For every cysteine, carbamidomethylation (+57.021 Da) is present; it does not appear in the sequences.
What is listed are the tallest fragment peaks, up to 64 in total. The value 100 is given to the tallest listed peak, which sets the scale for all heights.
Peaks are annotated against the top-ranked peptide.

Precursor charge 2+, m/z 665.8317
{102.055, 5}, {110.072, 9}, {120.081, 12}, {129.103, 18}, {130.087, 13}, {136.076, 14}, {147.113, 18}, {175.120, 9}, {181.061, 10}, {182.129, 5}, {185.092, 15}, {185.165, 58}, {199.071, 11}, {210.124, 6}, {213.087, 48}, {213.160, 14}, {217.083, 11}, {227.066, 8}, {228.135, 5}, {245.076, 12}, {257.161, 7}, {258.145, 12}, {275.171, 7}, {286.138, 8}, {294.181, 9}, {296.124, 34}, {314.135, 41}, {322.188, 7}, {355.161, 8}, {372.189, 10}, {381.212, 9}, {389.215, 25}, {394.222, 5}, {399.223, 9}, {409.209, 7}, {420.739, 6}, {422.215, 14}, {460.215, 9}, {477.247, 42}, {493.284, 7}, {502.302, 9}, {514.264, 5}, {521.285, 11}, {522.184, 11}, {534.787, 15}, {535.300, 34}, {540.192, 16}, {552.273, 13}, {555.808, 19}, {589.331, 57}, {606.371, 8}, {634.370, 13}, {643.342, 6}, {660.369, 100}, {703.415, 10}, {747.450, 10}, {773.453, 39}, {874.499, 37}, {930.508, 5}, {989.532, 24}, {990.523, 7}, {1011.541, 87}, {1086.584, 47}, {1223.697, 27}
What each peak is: {"y1 +K": 147.113, "y2 +Q": 275.171, "y3 +N": 389.215, "y4 +L": 502.302, "y5 +S": 589.331, "y6 +A": 660.369, "y7 +I": 773.453, "y8 +T": 874.499, "y9 +D": 989.532, "y10 +P": 1086.584, "b2 +ED": 245.076, "y1-H2O": 129.103, "y1-NH3": 130.087, "y2-H2O": 257.161, "y2-NH3": 258.145, "y3-NH3": 372.189, "y6-NH3": 643.342, "y10-H2O(2+)": 534.787, "b2-H2O": 227.066, "b5-H2O": 540.192, "a1": 102.055, "a2": 217.083, "a3": 314.135, "int(DP-CO)": 185.092, "int(DP)": 213.087, "int(LN)": 228.135}
Call: EDPDTIASLNQK (90%)
Modifications: none
Molecular formula: C55H91N15O23
Theoretical neutral mass: 1329.6412 Da
Error: +5.7 ppm
From protein: Uncharacterized protein (SMACR_09071, A0A8S9A269)
Position in protein: 127-138
Species: Sordaria macrospora
Neutral mass: 1329.649 Da
Stretches of unproven order: E1-D2

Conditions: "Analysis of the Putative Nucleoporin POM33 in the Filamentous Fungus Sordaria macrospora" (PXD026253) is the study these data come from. Sample from Sordaria macrospora. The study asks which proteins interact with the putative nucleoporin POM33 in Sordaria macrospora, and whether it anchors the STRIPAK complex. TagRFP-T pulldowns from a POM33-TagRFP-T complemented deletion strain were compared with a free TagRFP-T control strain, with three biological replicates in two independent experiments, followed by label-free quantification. Sample details: material: mycelium; medium: biomalt maize medium (BMM), liquid; time: 3 days growth; extract: anti-TagRFP-T pulldown, in-gel tryptic digest. Protease for the digest: trypsin. Mass spectrometer used: Q Exactive HF. Note that fragments of known charge are reported as if singly charged.